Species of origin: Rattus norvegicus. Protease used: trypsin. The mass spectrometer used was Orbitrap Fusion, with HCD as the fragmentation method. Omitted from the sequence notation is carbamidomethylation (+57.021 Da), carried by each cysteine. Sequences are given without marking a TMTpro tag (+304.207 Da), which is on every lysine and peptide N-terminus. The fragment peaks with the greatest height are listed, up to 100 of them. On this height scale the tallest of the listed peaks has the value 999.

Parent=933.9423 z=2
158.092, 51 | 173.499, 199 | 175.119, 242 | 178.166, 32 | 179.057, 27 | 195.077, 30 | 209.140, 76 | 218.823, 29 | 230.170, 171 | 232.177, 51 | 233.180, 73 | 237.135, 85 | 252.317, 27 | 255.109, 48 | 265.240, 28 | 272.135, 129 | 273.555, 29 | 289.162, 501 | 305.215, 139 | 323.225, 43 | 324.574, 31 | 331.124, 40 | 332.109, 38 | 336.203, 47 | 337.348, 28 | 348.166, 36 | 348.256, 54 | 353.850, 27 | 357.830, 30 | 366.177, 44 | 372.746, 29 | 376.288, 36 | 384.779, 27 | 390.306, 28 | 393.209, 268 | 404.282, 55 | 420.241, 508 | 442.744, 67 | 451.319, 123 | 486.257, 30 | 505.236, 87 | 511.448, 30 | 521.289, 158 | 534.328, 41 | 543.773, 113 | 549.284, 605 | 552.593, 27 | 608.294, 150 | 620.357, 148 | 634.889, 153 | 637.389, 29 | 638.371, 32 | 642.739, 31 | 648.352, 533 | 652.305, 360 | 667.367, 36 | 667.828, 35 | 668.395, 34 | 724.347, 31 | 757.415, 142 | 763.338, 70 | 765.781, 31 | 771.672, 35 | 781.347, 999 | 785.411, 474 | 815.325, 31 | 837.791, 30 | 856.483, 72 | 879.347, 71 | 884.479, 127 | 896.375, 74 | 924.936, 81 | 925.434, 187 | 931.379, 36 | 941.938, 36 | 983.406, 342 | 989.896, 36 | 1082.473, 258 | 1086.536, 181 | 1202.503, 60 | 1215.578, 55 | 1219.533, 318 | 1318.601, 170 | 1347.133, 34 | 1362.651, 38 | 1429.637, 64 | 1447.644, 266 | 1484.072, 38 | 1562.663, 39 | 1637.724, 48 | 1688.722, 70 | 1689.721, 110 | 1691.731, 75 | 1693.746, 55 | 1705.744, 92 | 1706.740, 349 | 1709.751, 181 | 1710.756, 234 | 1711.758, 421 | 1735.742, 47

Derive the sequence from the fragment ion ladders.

In neutral form, the 2+ precursor at m/z 933.9423 has a mass of 1865.870 Da.

From the C-terminus, the y series, with water plus one proton (19.018) as its origin:
y1 175.119: +156.101 = R
y2 289.162: +114.043 = N
y4 505.236: +216.074 = perhaps D + T, or E + S (order unknown)
y5 652.305: +147.069 = F
y6 781.347: +129.042 = E
y7 896.375: +115.028 = D
y8 983.406: +87.031 = S
y9 1082.473: +99.067 = V
y10 1219.533: +137.060 = H
y11 1318.601: +99.068 = V
y12 1447.644: +129.043 = E
What is left from the last y ion to MH+: 419.23 = D with the terminal +304.21

Stepping through the b ions from the N-terminus, beginning from a proton (1.007):
b1 420.241: +419.234 = D with the terminal +304.21
b2 549.284: +129.043 = E
b3 648.352: +99.068 = V
b4 785.411: +137.059 = H
b5 884.479: +99.068 = V
b7 1086.536: +202.057 = perhaps D + S (order unknown)
b8 1215.578: +129.042 = E
b9 1362.651: +147.073 = F

Combined: DEVHVSDEF<216.074>NR. These steps give only the mass of each gap.

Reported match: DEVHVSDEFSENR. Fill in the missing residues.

SE accounts for the 216.074 gap (calc. 216.075).
Its calculated mass is 1865.872 Da, and the precursor gives 1865.870.

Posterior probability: 99%
Fragment matches: 175.119 is y1 | 289.162 is y2 | 505.236 is y4 | 652.305 is y5 | 781.347 is y6 | 896.375 is y7 | 983.406 is y8 | 1082.473 is y9 | 1219.533 is y10 | 1318.601 is y11 | 1447.644 is y12 | 420.241 is b1 | 549.284 is b2 | 648.352 is b3 | 785.411 is b4 | 884.479 is b5 | 486.257 is b6^2 | 1086.536 is b7 | 543.773 is b7^2 | 1215.578 is b8 | 608.294 is b8^2 | 1362.651 is b9 | 158.092 is y1-NH3 | 272.135 is y2-NH3 | 763.338 is y6-H2O | 879.347 is y7-NH3 | 1202.503 is y10-NH3 | 1429.637 is y12-H2O | 521.289 is a2 | 620.357 is a3 | 757.415 is a4 | 856.483 is a5 | 924.936 is prec-H2O^2 | 925.434 is prec-NH3^2 | 209.140 is internal-VH-CO | 237.135 is internal-VH | 331.124 is internal-SEN | 332.109 is internal-SDE | 336.203 is internal-VHV | 348.166 is internal-EVH-H2O | 366.177 is internal-EVH | 305.215 is intact tag